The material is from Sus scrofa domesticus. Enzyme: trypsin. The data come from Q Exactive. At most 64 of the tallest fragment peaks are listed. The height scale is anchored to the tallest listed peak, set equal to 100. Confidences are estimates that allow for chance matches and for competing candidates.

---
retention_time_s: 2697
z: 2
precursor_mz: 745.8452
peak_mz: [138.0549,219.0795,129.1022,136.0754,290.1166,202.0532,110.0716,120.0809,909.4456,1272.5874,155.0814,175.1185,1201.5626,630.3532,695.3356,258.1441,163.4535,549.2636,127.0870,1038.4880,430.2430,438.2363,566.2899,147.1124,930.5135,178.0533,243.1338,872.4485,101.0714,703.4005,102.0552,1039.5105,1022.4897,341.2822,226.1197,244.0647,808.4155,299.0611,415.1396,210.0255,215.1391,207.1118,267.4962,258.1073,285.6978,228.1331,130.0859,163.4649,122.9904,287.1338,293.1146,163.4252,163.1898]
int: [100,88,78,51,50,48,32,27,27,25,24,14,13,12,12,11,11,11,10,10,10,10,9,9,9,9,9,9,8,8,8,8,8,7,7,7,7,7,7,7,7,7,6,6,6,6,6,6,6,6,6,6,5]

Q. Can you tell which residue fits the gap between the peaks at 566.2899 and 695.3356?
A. Observed 129.0457, residue mass 129.0426, matched to glutamate (E).

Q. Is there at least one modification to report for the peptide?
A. Yes. Modification(s): oxidation on M2.

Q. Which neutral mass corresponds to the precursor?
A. Taking the proton mass 1.00728 off the m/z and then multiplying by 2 gives 1489.676 Da.

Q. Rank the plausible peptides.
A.
* AM(+15.99)AYETLEQYQK - 0.99

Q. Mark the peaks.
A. {"b2": 219.0795, "y1-H2O": 129.1022, "immonium Y": 136.0754, "b3": 290.1166, "y10": 1272.5874, "b2-CH4SO": 155.0814, "y9": 1201.5626, "y5": 695.3356, "y2-NH3": 258.1441, "y4-NH3": 549.2636, "y3": 438.2363, "y4": 566.2899, "y1": 147.1124, "immonium Q": 101.0714, "immonium E": 102.0552, "b3-CH4SO": 226.1197, "y6": 808.4155, "y1-NH3": 130.0859}

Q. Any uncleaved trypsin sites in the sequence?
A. Zero.